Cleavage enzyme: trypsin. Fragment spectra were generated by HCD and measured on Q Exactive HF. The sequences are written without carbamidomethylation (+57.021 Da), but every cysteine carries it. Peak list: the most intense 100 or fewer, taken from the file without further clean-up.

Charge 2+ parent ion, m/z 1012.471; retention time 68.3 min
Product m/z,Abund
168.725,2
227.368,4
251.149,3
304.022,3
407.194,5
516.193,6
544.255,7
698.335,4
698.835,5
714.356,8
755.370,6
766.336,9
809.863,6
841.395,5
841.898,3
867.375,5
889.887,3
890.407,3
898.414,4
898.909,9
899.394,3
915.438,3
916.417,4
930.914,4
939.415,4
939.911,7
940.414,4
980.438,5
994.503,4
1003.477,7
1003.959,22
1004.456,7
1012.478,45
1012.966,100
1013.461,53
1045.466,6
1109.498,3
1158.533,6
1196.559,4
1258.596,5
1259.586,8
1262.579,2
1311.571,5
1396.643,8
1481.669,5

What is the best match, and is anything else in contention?
LDDGDIHTLESNGLHMEK
Match probability: 99%

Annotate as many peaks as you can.
407.194	y3+ +MEK
544.255	y4+ +H
714.356	y6+ +GL
915.438	y8+ +SN
1258.596	y11+ +TLE
698.335	y12++ +H
898.414	y16++
516.193	b5+
766.336	b7+ +IH
867.375	b8+ +T
1109.498	b10+ +LE
1196.559	b11+ +S
939.415	b17++
889.887	y16-NH3++
930.914	b17-NH3++
1003.477	precursor-H2O++
1003.959	precursor-NH3++
251.149	int(IH)
698.835	y12++ 13C
898.909	y16++ 13C
939.911	b17++ 13C
940.414	b17++ 13C2
1004.456	precursor-NH3++ 13C